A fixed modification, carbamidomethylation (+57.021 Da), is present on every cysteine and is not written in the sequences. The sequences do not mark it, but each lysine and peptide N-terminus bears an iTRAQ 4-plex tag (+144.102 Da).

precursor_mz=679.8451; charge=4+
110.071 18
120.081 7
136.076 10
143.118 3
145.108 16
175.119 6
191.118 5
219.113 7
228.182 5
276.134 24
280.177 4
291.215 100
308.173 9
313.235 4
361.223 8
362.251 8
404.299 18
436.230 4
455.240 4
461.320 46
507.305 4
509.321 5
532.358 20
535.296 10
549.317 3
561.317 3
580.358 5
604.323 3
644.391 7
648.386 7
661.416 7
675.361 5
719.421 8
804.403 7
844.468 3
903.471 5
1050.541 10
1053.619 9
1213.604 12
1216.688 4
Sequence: YNLIAVSNHYGGMGGGHYTAFAK, probability 0.90
Molecular formula: C118[13C]6H182N32[15N]2O33S | Theoretical neutral mass: 2715.3471 Da | Error: +1.5 ppm | Bond coverage: 9 of 22 | Taxon: Mus musculus | Precursor neutral mass: 2715.351 Da | Order not shown by the fragments: N2-L3, V6-H17, Y18-T19
Identified fragments:
110.071: imm H
120.081: imm F
136.076: imm Y
145.108: intact tag
191.118: AF-28 internal
219.113: AF internal
280.177: a1
291.215: y1
308.173: b1
362.251: y2
507.305: a3
509.321: y3
535.296: b3
580.358: y4
648.386: b4
719.421: b5
844.468: y6

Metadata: Sample from Mus musculus. Experimental condition: material: sperm; itraq mix: Cmtm4 knockout and wild type. enzyme=trypsin. The mass spectrometer was Q Exactive.